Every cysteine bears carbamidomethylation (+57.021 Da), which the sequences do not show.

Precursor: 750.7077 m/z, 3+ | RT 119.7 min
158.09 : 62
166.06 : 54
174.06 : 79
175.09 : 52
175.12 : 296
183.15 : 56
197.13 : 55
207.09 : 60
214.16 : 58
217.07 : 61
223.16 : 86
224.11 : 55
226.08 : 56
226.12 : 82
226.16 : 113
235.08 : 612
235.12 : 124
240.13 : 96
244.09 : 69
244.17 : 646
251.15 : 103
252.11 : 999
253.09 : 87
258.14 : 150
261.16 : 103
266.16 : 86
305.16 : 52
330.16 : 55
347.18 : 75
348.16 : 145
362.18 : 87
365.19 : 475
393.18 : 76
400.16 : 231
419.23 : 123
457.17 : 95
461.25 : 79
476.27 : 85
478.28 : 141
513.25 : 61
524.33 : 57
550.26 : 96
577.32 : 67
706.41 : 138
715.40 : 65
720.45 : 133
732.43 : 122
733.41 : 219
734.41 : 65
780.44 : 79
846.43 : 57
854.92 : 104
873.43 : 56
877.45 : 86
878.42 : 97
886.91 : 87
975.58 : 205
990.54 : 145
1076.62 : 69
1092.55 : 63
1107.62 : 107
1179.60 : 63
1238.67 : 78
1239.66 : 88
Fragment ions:
  261.16 y_2
  419.23 y_4
  550.26 y_5
  1092.55 y_10
  1179.60 y_11
  886.91 y_16^2+
  252.11 b_2
  365.19 b_3
  478.28 b_4
  854.92 y_16-CH4SO^2+
  878.42 y_16-NH3^2+
  235.08 b_2-NH3
  347.18 b_3-H2O
  348.16 b_3-NH3
  461.25 b_4-NH3
  224.11 a_2
  457.17 int PPM[+15.9949]D
ID: NHILPPM[+15.9949]DHSTISLQMGTNK (0.90)
Theoretical neutral mass: 2249.0933 Da
Mass error: +3.6 ppm
From protein: Calponin-2 (CNN2, Q99439)
Protein positions: 195-214
Precursor neutral mass: 2249.101 Da

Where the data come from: This one is from Homo sapiens. The peptides result from digestion with trypsin. Peptides were fragmented with HCD.